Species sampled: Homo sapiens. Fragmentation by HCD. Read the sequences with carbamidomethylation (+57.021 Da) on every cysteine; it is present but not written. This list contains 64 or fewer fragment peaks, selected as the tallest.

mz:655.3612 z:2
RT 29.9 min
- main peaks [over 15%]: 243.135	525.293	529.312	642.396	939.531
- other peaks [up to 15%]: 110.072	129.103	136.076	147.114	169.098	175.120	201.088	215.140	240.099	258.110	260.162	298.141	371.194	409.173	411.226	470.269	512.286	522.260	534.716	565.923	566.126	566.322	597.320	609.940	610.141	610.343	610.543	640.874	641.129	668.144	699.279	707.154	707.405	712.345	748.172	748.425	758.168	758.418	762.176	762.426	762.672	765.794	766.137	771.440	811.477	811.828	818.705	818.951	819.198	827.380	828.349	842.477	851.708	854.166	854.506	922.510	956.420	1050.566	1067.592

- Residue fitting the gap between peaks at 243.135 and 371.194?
  Taking the difference yields 128.059, in agreement with glutamine (Q), residue mass 128.059.

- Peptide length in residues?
  The peptide is 12 residues long.

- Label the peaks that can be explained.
  y1 +R	175.12
y5	529.31
y6 +L	642.40
y7 +E	771.44
y8 +A	842.48
y9 +P	939.53
y9²⁺	470.27
y10 +Q	1067.59
b2 +LE	243.14
b3 +Q	371.19
y5-NH3	512.29
y9-NH3	922.51
y10-NH3	1050.57
y10-H2O²⁺	525.29
b5-NH3	522.26
a2	215.14
int PA	169.10
int AE	201.09
int EQ-H2O	240.10
int EQ	258.11
int PAE	298.14
int PAEL	411.23

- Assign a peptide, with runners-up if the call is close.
  LEQPAELPASVR
Reliability: high

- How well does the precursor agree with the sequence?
  The m/z calculates to 655.3592, so the error is +3.1 ppm.